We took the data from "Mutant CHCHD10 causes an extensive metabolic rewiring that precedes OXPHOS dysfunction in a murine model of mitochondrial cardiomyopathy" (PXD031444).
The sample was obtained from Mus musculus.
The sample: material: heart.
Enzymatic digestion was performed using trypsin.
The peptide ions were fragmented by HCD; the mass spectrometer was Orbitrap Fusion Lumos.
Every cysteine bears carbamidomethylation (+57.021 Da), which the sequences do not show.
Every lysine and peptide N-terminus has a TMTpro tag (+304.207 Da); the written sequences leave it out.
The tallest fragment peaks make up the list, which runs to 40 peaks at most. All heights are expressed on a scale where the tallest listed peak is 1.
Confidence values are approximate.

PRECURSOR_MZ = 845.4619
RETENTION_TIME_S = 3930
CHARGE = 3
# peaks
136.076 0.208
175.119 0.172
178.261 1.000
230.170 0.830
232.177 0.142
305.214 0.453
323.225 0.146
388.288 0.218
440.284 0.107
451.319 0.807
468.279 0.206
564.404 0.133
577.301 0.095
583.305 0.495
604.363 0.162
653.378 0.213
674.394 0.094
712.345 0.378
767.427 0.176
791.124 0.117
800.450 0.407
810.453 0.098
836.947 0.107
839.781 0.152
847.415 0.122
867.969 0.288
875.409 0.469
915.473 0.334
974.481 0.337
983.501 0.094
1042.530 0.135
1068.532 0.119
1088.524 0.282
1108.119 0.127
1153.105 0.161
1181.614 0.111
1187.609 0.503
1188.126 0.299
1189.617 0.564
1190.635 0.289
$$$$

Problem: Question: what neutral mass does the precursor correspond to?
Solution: Computed: 2533.364 Da. Method: (m/z − 1.00728) × 3.

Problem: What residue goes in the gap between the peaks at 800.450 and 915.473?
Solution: The two peaks differ by 115.023; this matches aspartate (D), residue mass 115.027.

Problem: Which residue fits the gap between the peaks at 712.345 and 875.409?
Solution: The distance between the peaks is 163.064, which fits the residue mass of tyrosine (Y), 163.063.

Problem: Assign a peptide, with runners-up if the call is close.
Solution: YDEYVNVKDFSDK [near certain]

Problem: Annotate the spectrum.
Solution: y1 (451.319), y3 (653.378), y4 (800.450), y5 (915.473), y6²⁺ (674.394), b1 (468.279), b2 (583.305), b3 (712.345), b4 (875.409), b5 (974.481), b6 (1088.524), b7 (1187.609), b8²⁺ (810.453), b9²⁺ (867.969), b12²⁺ (1042.530), a1 (440.284), a4 (847.415), precursor-NH3³⁺ (839.781), immonium Y (136.076), whole tag (305.214)

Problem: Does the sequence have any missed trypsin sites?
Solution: Yes, 1; the enzyme did not cut after K8.

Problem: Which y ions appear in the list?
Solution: y1, y3, y4, y5 and y6.

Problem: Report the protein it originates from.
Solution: Programmed cell death 6-interacting protein (Pdcd6ip, Q9WU78), residues 291 to 303.